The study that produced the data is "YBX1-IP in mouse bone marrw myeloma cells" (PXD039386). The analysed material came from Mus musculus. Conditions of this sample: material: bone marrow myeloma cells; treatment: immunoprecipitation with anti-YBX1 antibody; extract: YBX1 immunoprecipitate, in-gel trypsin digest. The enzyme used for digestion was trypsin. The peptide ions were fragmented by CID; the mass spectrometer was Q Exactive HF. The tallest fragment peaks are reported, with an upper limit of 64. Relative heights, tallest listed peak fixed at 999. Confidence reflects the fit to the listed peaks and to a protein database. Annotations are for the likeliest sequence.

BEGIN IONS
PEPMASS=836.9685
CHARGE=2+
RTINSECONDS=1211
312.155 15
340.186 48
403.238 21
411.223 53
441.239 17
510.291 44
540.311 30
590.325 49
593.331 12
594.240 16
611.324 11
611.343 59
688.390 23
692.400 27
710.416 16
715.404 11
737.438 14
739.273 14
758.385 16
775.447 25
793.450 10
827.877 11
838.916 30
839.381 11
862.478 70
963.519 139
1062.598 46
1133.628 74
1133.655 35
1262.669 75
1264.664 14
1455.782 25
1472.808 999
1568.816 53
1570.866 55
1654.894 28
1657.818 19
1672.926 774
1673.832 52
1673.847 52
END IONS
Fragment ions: int(PIE) 340.186, int(PIEA) 411.223, int(PIEAV) 510.291, b5 540.311, y5 590.325, b6-H2O 593.331, b6 611.343, y12(2+) 688.390, b7-H2O 692.400, b7 710.416, y6 775.447, b8-H2O 793.450, y7 862.478, y8 963.519, y9 1062.598, y10 1133.628, y11 1262.669, y13-NH3 1455.782, y13 1472.808, precursor 1672.926
Putative peptide: TVPIEAVTSK(+57.02)TSNIR, fairly high, 90%
Modified residues: carbamidomethylation on K10 | Elemental formula: C71H125N21O25 | Calculated monoisotopic mass: 1671.9155 Da | Precursor mass error: +4.1 ppm | Explained intensity: 84% | Backbone bonds with an ion: 9 of 14 | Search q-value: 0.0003 | Protein: Src substrate cortactin (Cttn, Q60598) | Position in protein: 337-351 | Taxon: Mus musculus | Measured neutral mass: 1671.922 Da | Order not shown by the fragments: T1-V2, T11-R15